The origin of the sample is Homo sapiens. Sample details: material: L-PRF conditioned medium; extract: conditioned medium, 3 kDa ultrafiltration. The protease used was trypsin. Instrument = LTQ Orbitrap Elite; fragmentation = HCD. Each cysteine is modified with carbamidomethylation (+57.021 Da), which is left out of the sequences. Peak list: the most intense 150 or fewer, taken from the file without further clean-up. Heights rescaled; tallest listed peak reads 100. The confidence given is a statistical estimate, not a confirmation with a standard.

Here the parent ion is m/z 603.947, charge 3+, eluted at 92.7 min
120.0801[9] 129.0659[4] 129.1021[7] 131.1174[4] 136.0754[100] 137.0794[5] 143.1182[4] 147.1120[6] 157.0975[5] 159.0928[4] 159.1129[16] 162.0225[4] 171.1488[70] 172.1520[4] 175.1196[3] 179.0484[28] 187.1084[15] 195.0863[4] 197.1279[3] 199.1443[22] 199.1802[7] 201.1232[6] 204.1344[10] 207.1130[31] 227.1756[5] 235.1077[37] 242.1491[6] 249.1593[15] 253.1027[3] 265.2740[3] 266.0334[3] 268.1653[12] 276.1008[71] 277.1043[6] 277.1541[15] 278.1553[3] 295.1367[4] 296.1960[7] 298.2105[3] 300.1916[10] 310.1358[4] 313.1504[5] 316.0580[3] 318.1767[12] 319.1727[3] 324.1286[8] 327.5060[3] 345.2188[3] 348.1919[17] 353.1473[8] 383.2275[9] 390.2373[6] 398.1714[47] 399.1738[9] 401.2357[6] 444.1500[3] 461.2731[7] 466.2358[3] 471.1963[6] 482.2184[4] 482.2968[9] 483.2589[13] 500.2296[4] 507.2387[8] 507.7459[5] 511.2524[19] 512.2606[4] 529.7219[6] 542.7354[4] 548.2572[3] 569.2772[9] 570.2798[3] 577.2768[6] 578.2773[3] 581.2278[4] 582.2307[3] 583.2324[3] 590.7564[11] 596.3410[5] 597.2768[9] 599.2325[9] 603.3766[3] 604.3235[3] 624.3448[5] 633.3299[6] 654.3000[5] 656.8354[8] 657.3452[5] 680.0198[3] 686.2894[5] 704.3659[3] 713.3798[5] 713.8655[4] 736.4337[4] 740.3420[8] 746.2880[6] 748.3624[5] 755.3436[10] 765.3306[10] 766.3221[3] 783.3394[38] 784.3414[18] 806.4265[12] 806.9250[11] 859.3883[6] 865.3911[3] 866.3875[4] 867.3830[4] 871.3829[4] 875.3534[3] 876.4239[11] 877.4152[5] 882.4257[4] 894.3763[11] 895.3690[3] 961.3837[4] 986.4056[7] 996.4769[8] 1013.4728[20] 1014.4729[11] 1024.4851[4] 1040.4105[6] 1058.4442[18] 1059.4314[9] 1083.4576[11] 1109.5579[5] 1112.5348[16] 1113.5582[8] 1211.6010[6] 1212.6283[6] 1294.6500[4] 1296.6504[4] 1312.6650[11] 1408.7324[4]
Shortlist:
1. YAYLLQPSQFHGEPC - very strong, 99%
Modified residues: only the fixed ones
Calculated monoisotopic mass: 1808.8192 Da
Intensity explained: 40%
Cleavages seen: 10 of 14
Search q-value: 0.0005
Species: Homo sapiens
Measured neutral mass: 1808.819 Da
Peptide ends: one end was not made by the enzyme
Peak assignments: 136.0754 -> imm(Y), 276.1008 -> y2, 398.1714 -> b3, 235.1077 -> b2, 207.1130 -> a2, 179.0484 -> y1, 511.2524 -> b4, 1058.4442 -> y9, 348.1919 -> int AYL, 483.2589 -> a4, 120.0801 -> imm(F), 399.1738 -> b3 13C, 597.2768 -> int PSQFH, 599.2325 -> y5, 324.1286 -> int HGE, 461.2731 -> int AYLL, 471.1963 -> int FHGE, 277.1043 -> y2 13C, 1211.6010 -> b10, 390.2373 -> int YLL, 529.7219 -> y9^2+, 1040.4105 -> y9-H2O, 746.2880 -> y6, 624.3448 -> b5, 137.0794 -> imm(Y) 13C, 596.3410 -> a5, 313.1504 -> int QPS, 654.3000 -> int PSQFHG, 512.2606 -> b4 13C, 961.3837 -> y8, 444.1500 -> y4-H2O